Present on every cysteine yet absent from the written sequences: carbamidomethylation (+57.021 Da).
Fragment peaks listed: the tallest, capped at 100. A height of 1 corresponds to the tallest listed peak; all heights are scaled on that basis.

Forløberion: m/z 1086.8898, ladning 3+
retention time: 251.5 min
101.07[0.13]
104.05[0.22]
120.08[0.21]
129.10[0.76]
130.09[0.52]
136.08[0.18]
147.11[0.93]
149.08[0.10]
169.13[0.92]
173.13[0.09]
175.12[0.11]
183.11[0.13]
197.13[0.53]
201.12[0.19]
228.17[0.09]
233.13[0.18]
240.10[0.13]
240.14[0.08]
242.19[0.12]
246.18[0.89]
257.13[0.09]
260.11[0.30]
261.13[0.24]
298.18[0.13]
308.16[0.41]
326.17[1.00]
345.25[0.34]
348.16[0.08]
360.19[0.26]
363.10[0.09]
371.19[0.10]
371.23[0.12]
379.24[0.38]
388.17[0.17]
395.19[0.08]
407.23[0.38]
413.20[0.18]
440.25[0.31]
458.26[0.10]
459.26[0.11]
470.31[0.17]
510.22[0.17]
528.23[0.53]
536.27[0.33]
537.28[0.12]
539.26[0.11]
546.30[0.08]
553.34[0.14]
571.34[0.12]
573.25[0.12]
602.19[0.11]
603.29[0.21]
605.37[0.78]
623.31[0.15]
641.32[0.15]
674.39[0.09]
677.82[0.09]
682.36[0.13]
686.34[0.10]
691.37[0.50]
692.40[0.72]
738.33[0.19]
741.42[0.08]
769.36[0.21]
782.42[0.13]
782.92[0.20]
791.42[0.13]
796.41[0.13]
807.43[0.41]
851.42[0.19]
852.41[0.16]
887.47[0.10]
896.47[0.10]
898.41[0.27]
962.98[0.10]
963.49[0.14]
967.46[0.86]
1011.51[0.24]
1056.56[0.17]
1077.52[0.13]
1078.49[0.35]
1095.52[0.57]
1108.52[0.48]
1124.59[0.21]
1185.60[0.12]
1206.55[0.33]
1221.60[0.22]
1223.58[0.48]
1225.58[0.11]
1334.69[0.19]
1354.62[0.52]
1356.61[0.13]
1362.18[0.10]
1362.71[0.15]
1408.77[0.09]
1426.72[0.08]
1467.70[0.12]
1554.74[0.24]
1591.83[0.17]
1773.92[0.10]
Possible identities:
#1 [-17.0265]-QVPVESDLQEIIKEISIMQQCDSPYVVK (0.99)
Mods: cyclisation to pyroglutamate on the N-terminus | Mass error: +8.5 ppm | Bond coverage: 22 of 27 | Protein match: Serine/threonine-protein kinase 3 (STK3, Q13188) | Residues: 57-84
Fragment matches:
101.07 immonium Q
104.05 immonium M
129.10 y1-H2O+
130.09 y1-NH3+
136.08 immonium Y
147.11 y1+
169.13 internal VP-CO
173.13 y3++
183.11 a2+
197.13 internal VP
201.12 internal IS
228.17 y2-H2O+
233.13 internal PY-CO
242.19 internal IK
246.18 y2+
257.13 internal QQ
260.11 internal MQ
261.13 internal PY
308.16 b3+
326.17 internal PVE
345.25 y3+
348.16 internal SPY
360.19 internal PYV
363.10 internal CDS
371.19 internal LQE
371.23 internal IKE
379.24 a4+
388.17 internal MQQ
407.23 b4+
413.20 internal PVES
458.26 internal KEIS
459.26 internal PYVV
528.23 internal PVESD
536.27 b5+
539.26 y9-H2O++
603.29 y10-H2O++
605.37 y5+
623.31 b6+
641.32 internal PVESDL
674.39 y6-H2O+
677.82 y11++
692.40 y6+
738.33 b7+
769.36 y13-NH3++
796.41 b14++
807.43 y7+
851.42 b8+
887.47 b16-H2O++
896.47 b16++
962.98 y16++
967.46 y8+
1077.52 y9-H2O+
1078.49 y9-NH3+
1095.52 y9+
1108.52 b10+
1206.55 y10-NH3+
1221.60 b11+
1223.58 y10+
1334.69 b12+
1354.62 y11+
1362.18 y23++
1426.72 y24++
1467.70 y12+
1554.74 y13+
1591.83 b14+
1773.92 b16-H2O+

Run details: This one is from Homo sapiens. Recorded for this sample: material: cell line; strain: OVCA433. Proteolytic enzyme: trypsin. Fragmentation was done with HCD.